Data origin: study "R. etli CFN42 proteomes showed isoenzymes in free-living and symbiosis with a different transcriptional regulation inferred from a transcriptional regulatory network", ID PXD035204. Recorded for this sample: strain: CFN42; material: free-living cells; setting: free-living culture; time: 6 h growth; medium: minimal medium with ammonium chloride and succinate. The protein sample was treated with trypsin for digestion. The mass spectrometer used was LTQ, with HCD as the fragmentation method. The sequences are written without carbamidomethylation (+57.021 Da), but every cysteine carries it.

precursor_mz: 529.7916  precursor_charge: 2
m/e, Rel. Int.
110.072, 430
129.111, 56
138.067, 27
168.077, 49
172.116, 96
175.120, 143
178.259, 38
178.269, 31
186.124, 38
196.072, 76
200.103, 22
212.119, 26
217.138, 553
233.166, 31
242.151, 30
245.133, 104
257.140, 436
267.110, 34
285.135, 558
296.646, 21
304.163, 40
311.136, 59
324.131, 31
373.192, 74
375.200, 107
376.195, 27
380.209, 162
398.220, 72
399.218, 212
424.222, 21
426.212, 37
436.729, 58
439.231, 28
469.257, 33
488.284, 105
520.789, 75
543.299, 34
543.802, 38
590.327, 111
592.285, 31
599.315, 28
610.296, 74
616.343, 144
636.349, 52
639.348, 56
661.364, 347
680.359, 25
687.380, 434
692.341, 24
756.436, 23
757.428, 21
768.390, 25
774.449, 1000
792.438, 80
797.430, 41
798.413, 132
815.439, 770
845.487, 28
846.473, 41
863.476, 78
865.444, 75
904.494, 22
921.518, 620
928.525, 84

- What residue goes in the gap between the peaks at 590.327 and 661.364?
  Subtraction gives 71.037, which matches the residue mass of alanine (A) (71.037).

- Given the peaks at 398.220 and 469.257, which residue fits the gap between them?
  Difference 71.037, in line with alanine (A) (residue mass 71.037).

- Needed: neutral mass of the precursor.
  Taking the proton mass 1.00728 off the m/z and then multiplying by 2 gives 1057.569 Da.

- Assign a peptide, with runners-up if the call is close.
  HFLATLSNR - 0.99

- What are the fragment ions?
  110.072 is imm. H, 175.120 is y1, 257.140 is a2, 285.135 is b2, 376.195 is y3, 380.209 is b3-H2O, 398.220 is b3, 469.257 is b4, 520.789 is parent-H2O^2, 590.327 is y5, 661.364 is y6, 756.436 is y7-H2O, 757.428 is y7-NH3, 774.449 is y7, 904.494 is y8-NH3, 921.518 is y8
Further peaks fit a co-eluting peptide: MIQAQLAER, 2+, precursor 530.28. Ions: 245.133 is b2, 304.163 is y2, 373.192 is b3, 375.200 is y3, 488.284 is y4, 616.343 is y5, 687.380 is y6, 815.439 is y7, 928.525 is y8